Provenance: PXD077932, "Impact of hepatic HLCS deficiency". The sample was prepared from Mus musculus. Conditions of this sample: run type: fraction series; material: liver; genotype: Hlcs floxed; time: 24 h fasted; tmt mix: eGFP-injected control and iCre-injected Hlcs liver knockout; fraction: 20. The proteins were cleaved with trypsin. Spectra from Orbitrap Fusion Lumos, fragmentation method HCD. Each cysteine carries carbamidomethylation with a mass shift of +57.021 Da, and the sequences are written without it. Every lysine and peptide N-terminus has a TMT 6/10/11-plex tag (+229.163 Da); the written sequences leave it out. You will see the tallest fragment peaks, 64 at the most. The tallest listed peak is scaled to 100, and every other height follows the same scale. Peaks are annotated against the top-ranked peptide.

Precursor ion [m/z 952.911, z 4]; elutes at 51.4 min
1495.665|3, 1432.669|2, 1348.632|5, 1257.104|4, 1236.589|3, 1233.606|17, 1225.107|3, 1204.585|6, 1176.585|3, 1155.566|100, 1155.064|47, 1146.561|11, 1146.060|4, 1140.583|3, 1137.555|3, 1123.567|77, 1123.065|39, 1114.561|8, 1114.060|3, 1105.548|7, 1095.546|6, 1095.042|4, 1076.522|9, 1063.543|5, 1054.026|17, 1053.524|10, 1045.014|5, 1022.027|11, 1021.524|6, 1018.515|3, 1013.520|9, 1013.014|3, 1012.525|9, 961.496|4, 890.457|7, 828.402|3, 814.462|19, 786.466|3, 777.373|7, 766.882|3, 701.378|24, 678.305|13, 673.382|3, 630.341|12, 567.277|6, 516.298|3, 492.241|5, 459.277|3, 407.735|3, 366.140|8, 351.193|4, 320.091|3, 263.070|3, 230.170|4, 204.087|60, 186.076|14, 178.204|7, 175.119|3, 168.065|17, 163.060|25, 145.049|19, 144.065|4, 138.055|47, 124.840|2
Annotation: 175.119 (y1), 459.277 (b3), 516.298 (b4), 630.341 (b5), 701.378 (b6), 814.462 (b7), 961.496 (b8), 1076.522 (b9), 1204.585 (b11), 1012.525 (y10-H2O), 1140.583 (b11-CH4SO), 673.382 (a6), 786.466 (a7), 1176.585 (a11), 138.055 (HexNAc fragment oxonium), 144.065 (HexNAc fragment oxonium), 168.065 (HexNAc-2H2O oxonium), 186.076 (HexNAc-H2O oxonium), 204.087 (HexNAc oxonium), 366.140 (HexHexNAc oxonium), 1053.524 (Y0^2+), 1155.064 (Y1^2+), 320.091 (internal M(ox)DG), 230.170 (cleaved tag), 1013.520 (y10-H2O 13C), 1054.026 (Y0^2+ 13C), 1155.566 (Y1^2+ 13C)
Suggested sequence: GTAGNALM(ox)DGASQLVGEN(HexNAc2Hex8)R
Probability correct: 90%
Intensity explained: 56%
Species: Mus musculus
Order not shown by the fragments: G1-A3, G10-A11, S12-N18